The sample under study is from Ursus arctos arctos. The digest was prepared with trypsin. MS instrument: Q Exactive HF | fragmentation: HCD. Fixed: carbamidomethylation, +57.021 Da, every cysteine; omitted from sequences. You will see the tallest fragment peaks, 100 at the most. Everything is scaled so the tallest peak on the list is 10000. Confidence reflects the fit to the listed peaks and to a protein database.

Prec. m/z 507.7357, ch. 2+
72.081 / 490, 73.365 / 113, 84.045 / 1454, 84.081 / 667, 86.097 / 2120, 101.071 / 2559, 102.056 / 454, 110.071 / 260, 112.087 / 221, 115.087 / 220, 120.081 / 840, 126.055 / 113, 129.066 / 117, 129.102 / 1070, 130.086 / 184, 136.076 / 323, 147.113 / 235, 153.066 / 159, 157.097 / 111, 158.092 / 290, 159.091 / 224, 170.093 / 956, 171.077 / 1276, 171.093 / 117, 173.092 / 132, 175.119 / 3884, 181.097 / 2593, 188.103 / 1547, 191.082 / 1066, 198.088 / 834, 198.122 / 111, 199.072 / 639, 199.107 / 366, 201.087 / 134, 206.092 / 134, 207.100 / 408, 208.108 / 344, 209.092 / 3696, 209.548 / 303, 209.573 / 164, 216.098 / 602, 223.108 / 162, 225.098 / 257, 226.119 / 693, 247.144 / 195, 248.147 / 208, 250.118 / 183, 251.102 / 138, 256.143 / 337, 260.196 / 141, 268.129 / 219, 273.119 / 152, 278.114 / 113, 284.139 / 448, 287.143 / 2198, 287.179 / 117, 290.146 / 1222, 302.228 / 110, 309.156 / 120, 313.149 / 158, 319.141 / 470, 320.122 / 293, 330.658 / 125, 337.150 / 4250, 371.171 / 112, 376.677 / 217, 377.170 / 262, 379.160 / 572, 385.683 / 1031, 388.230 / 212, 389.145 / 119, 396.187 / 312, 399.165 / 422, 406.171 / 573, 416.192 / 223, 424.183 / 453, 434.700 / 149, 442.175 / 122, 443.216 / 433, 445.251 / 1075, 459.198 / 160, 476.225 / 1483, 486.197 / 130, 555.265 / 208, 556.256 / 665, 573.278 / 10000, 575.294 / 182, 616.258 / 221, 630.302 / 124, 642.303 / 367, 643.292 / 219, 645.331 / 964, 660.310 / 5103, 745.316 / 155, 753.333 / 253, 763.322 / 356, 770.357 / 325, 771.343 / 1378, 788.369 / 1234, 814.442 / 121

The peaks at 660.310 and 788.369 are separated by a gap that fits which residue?
A gap of 128.059 fits glutamine (Q), residue mass 128.059.

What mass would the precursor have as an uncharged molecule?
1013.457 Da = 2 × (m/z − 1.00728).

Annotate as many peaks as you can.
175.119 → y1 +R
290.146 → y2 +D
476.225 → y3 +W
573.278 → y4 +P
287.143 → y4²⁺
660.310 → y5 +S
330.658 → y5²⁺
788.369 → y6 +Q
443.216 → y7²⁺ +P
158.092 → y1-NH3
273.119 → y2-NH3
459.198 → y3-NH3
555.265 → y4-H2O
556.256 → y4-NH3
642.303 → y5-H2O
770.357 → y6-H2O
771.343 → y6-NH3
385.683 → y6-H2O²⁺
434.700 → y7-NH3²⁺
209.092 → b2-H2O
337.150 → b3-H2O
424.183 → b4-H2O
102.056 → a1
199.107 → a2
188.103 → internal-QS-CO
198.088 → internal-QS-H2O
198.122 → internal-PQ-CO
216.098 → internal-QS
226.119 → internal-PQ
256.143 → internal-PW-CO
284.139 → internal-PW
313.149 → internal-PQS
371.171 → internal-SPW
399.165 → internal-PWD
486.197 → internal-SPWD
84.045 → Imm-E-H2O
101.071 → Imm-Q
112.087 → Imm-R-NH3
159.091 → Imm-W

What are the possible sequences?
EPQSPWDR
Confidence: 99%
Runners-up: n/a